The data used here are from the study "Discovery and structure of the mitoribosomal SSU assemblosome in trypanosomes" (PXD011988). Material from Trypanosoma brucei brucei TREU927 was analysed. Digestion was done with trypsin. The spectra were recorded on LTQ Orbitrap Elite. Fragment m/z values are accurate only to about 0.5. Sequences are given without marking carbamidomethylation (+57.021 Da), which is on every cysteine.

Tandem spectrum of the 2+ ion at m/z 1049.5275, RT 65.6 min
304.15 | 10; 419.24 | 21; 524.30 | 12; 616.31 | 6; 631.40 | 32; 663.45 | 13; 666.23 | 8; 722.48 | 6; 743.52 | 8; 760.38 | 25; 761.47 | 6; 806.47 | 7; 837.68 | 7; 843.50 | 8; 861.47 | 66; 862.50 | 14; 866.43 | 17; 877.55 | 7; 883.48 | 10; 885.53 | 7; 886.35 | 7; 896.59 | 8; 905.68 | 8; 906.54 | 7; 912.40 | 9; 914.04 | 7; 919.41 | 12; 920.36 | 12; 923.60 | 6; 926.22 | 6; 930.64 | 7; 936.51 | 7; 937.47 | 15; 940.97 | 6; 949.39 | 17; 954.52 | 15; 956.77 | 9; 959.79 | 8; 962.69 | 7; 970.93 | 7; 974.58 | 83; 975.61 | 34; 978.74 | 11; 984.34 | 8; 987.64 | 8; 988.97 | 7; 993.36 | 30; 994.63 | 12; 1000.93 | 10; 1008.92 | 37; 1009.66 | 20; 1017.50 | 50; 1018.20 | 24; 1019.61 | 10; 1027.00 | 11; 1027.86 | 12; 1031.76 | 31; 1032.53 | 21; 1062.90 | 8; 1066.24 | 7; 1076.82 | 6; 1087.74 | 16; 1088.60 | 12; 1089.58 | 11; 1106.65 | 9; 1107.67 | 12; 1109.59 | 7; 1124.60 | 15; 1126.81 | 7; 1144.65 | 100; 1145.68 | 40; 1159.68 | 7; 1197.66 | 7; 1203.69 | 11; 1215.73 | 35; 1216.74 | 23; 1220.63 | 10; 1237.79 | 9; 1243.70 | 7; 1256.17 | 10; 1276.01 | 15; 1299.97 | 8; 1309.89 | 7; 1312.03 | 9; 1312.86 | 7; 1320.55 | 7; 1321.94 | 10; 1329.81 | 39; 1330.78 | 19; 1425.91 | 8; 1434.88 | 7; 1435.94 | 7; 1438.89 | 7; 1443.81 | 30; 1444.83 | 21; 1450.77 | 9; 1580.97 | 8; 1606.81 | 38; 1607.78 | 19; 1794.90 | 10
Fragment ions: y2 at 304.15, y3 at 419.24, y5 at 631.40, y6 at 760.38, y7 at 861.47, y8 at 974.58, y9 at 1087.74, y10 at 1144.65, y11 at 1215.73, y12 at 1329.81, y13 at 1443.81, y13++ at 722.48, y14 at 1606.81, y15++ at 885.53, y16++ at 914.04, b8 at 883.48, b9 at 954.52, b11 at 1124.60, b12 at 1237.79, b15 at 1580.97, b17 at 1794.90, y6-NH3 at 743.52, y7-H2O at 843.50, y10-H2O at 1126.81, y11-H2O at 1197.66, y13-H2O at 1425.91, b8-NH3 at 866.43, b9-H2O at 936.51, b9-NH3 at 937.47, b11-H2O at 1106.65, b12-NH3 at 1220.63, b14-NH3 at 1450.77, y18++ or b10-H2O at 993.36, y6 M+1 at 761.47, y7 M+1 at 862.50, y8 M+1 at 975.61, y9 M+1 at 1088.60, y10 M+1 at 1145.68, y11 M+1 at 1216.74, y12 M+1 at 1330.78, y13 M+1 at 1444.83, y14 M+1 at 1607.78
Sequences that fit:
1) ISAGYYNNAGLLTELVDER (99%)
Mods: none
Formula: C92H144N24O32
Calculated mass: 2097.0378 Da
Bonds covered: 15 of 18
Protein match: AMP-dependent synthetase/ligase domain-containing protein (Tb06.4M18.120, Q584V5)
Location: 480-498
Observed mass: 2097.040 Da
Peptide ends: one end was not made by the enzyme
Residues whose order the peaks leave open: I1-A3, E18-R19